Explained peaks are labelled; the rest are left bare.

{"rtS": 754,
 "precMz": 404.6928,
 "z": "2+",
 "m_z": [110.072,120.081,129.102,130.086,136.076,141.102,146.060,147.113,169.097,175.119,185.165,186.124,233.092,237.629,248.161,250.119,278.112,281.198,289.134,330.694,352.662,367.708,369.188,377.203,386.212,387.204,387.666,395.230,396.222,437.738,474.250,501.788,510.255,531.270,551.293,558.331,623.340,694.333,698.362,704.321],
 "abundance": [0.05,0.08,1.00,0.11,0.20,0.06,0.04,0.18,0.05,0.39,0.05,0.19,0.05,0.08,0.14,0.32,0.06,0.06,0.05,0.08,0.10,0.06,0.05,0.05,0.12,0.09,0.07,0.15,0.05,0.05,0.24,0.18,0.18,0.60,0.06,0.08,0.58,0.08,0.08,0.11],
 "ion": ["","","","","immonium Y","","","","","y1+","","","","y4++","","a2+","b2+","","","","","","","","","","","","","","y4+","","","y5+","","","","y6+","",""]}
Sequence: NYGPMAR
Est. probability: 0.99
Other candidates: none
Formula: C34H53N11O10S | Monoisotopic mass: 807.3698 Da | Precursor error: +1.6 ppm | Bonds covered: 4 of 6 | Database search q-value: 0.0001 | From protein: Alpha-2-macroglobulin domain protein (Amuc_1565, B2ULJ9) | Residues: 1241-1247 | Residues the ladder does not order: P4-A6

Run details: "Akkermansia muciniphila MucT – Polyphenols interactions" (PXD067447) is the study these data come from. Species sampled: Akkermansia muciniphila ATCC BAA-835. Sample details: strain: MucT (ATCC BAA-835); material: cells; medium: basal medium; treatment: vehicle control; time: 21 h. The protease here was trypsin. The instrument was Orbitrap Exploris 480, and the fragmentation method was HCD.